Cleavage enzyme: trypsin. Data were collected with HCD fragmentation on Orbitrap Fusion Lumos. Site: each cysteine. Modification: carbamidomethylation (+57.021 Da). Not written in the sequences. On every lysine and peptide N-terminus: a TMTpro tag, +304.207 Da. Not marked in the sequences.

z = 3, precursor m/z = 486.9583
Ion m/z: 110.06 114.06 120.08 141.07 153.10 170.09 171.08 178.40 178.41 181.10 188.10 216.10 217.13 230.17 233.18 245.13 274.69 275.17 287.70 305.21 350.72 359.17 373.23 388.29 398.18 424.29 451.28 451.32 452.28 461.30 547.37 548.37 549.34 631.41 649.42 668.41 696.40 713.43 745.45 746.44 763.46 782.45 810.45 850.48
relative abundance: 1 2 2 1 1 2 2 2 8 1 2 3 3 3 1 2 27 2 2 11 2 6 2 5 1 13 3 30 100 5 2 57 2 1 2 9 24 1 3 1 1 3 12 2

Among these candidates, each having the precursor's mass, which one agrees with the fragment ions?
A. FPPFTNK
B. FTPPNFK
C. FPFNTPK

The answer is FPFNTPK, option C. Matching the b and y ions to the spectrum gives 3 for A, 2 for B and 9 for C.

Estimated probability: 99%
Annotation:
120.08 imm(F)
188.10 int(NT-CO)
216.10 int(NT)
217.13 int(PF-CO)
245.13 int(PF)
274.69 y2(2+)
305.21 cleaved tag
359.17 int(PFN)
373.23 y4-H2O(2+)
424.29 a1
451.32 y1
452.28 b1
548.37 y2
549.34 b2
631.41 y3-H2O
649.42 y3
668.41 a3
696.40 b3
745.45 y4-H2O
746.44 y4-NH3
763.46 y4
782.45 a4
810.45 b4